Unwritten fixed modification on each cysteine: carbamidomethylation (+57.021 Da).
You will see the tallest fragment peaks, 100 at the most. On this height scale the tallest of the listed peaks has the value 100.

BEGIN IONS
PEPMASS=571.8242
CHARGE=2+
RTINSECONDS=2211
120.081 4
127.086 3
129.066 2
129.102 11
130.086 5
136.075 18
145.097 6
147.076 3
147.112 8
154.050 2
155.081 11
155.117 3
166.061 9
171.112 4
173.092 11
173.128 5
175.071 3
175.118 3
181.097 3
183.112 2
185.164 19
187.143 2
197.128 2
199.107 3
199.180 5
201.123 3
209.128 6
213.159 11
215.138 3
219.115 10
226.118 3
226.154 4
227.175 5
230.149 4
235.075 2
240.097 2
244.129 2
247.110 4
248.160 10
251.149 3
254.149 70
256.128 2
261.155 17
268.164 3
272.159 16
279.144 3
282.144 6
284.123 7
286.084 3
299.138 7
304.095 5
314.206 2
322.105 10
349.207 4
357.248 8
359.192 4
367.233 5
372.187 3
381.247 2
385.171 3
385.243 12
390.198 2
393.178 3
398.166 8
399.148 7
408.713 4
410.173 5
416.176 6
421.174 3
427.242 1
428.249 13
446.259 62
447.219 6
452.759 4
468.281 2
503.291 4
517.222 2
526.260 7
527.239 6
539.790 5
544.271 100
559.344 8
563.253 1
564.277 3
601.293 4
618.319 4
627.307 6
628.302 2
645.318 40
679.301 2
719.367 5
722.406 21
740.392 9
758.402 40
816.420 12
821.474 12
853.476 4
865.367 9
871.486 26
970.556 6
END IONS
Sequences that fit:
* ATVILTPGENK, 99%
Formula: C50H87N13O17
Monoisotopic mass: 1141.6343 Da
Bond coverage: 9 of 10
Protein's organism: Saccharomyces cerevisiae
Order not shown by the fragments: A1-T2
Assigned peaks: y1-H2O at 129.102, y1-NH3 at 130.086, a2 at 145.097, y1 at 147.112, b2-H2O at 155.081, int. TP-CO at 171.112, b2 at 173.092, int. TV-CO at 173.128, int. TP-H2O at 181.097, int. TV-H2O at 183.112, int. VI-CO at 185.164, int. LT-CO at 187.143, int. LT-H2O at 197.128, int. TP at 199.107, int. IL-CO at 199.180, int. TV at 201.123, int. VI at 213.159, int. LT at 215.138, int. IL at 227.175, y2-NH3 at 244.129, b3-H2O at 254.149, int. TPG at 256.128, y2 at 261.155, b3 at 272.159, int. PGE at 284.123, int. TVI at 314.206, a4 at 357.248, b4-H2O at 367.233, y3-H2O at 372.187, int. TPGE at 385.171, b4 at 385.243, y3 at 390.198, int. PGEN at 398.166, y8-H2O²⁺ at 427.242, y4 at 447.219, y5-H2O at 526.260, y5-NH3 at 527.239, y5 at 544.271, y6-H2O at 627.307, y6 at 645.318, y7-H2O at 740.392, y7 at 758.402, y8-H2O at 853.476, y8 at 871.486, y9 at 970.556

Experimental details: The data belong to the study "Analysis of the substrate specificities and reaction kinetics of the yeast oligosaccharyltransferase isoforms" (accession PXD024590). Species sampled: Saccharomyces cerevisiae. Experimental condition: strain: BY4742 derivative; material: purified oligosaccharyltransferase complex; genotype: OST3 complex only (ost6 deletion, OST3 overexpression, OST4-1D4 tag); extract: tryptic peptides, EndoH deglycosylated. The digesting enzyme was trypsin. Instrument and fragmentation method: Q Exactive, HCD.